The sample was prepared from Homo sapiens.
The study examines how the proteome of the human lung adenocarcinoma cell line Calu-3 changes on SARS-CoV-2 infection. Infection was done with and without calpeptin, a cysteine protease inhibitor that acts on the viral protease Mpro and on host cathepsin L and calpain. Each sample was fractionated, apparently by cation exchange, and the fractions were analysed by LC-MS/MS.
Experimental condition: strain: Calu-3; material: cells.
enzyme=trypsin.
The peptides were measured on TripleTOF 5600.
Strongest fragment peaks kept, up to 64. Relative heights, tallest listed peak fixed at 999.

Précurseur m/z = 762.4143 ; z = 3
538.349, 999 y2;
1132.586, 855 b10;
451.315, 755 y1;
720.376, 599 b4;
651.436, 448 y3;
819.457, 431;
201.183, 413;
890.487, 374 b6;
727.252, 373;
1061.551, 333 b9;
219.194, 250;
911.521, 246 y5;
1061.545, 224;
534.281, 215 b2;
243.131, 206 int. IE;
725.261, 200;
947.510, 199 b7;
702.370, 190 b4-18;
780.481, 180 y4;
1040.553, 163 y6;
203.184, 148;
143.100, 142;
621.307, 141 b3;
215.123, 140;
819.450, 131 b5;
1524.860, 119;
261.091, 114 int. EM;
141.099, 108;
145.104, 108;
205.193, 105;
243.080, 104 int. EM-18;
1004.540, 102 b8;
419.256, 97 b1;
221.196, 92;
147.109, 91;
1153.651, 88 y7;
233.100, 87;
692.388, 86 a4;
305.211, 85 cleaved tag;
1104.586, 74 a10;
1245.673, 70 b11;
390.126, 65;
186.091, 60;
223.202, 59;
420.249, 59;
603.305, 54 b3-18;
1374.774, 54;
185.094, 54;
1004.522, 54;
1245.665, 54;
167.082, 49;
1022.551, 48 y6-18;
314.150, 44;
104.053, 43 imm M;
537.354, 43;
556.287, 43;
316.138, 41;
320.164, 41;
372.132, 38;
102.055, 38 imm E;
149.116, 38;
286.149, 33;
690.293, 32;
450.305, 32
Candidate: (itraq8)-NDSVVAGGGAIEMELSK(itraq8) (prob. 0.99)
Mods: an iTRAQ 8-plex tag on the N-terminus and an iTRAQ 8-plex tag on K17; Error: +0.7 ppm; Matched intensity: 64%; Bond coverage: 16 of 16; Protein's organism: Homo sapiens; Measured neutral mass: 2284.221 Da